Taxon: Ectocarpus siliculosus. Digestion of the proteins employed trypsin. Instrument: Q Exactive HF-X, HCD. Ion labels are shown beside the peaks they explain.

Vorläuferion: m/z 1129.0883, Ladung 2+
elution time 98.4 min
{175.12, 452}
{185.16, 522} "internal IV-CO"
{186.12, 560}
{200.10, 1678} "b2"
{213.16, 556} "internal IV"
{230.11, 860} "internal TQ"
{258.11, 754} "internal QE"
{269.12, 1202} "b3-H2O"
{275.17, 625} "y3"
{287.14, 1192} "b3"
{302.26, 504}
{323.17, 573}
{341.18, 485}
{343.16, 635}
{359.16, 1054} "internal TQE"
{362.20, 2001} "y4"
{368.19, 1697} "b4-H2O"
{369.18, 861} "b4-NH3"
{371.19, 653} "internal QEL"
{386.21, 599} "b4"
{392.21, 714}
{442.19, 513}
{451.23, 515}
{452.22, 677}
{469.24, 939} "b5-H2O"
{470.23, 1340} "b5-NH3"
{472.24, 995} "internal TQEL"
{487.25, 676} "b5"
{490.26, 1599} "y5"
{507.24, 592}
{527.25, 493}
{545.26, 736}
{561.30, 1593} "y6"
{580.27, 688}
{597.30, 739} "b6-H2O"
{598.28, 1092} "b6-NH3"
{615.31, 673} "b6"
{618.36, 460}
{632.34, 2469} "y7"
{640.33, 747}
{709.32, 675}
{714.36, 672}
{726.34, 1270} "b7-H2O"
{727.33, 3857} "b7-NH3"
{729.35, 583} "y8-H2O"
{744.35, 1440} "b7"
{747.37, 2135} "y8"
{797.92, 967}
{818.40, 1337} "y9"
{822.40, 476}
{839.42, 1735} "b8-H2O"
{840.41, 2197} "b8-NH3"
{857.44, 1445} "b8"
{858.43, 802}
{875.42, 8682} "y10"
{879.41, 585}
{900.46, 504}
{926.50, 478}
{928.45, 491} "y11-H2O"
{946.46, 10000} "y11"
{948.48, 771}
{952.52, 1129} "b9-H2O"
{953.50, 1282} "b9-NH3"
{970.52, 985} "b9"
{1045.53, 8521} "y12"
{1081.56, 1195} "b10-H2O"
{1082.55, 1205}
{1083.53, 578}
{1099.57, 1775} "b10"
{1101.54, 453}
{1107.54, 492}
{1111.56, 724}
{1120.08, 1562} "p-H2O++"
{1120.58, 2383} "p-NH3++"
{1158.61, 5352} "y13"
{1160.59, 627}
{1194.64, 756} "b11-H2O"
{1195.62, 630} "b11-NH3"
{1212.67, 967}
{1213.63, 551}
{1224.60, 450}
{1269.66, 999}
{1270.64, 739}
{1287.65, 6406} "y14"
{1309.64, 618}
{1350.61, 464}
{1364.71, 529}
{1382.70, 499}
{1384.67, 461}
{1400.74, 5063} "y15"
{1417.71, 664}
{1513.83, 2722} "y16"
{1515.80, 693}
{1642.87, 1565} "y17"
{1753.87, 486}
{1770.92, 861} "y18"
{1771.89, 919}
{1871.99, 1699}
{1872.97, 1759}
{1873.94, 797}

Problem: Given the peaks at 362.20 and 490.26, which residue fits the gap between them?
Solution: A residue mass of 128.06, that of glutamine (Q), matches the observed gap of 128.06.

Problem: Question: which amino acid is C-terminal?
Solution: The residue is lysine (K).

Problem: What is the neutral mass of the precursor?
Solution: It comes to 2256.162 Da, via (m/z − 1.00728) × 2.

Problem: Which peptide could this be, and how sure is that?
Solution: {"QASVTQELLEIVAGADAAQSGAK": 0.99}

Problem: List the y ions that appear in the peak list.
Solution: y3, y4, y5, y6, y7, y8, y9, y10, y11, y12, y13, y14, y15, y16, y17 and y18.

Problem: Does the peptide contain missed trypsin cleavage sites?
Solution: No, none.